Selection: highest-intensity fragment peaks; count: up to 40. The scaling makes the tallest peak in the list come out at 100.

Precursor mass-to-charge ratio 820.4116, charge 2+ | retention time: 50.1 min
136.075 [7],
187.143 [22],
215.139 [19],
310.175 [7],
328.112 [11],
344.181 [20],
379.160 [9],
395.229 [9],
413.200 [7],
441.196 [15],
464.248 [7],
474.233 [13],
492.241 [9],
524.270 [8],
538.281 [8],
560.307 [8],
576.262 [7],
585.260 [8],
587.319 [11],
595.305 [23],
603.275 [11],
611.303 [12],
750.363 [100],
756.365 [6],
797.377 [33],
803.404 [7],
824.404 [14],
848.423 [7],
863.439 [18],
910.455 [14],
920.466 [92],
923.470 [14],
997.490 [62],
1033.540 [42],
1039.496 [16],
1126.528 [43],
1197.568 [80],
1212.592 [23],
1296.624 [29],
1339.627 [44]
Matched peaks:
395.229 y3
524.270 y4
595.305 y5
797.377 y6
910.455 y7
997.490 y8
1126.528 y9
1197.568 y10
1296.624 y11
215.139 b2
344.181 b3
187.143 a2
474.233 internal-SIW(ox)A
Candidate peptides:
#1 TLEVAESIW(ox)AETFK | 75%
Precursor neutral mass: 1638.809 Da

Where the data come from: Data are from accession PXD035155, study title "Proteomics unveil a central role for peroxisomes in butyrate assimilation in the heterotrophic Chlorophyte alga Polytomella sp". Biological source: Polytomella sp. SAG 198.80. The sample: strain: SAG 198.80; material: cells; medium: HBP medium with butyrate (1 gC/L); time: exponential growth phase. Protease: trypsin. MS/MS acquired on Q Exactive HF.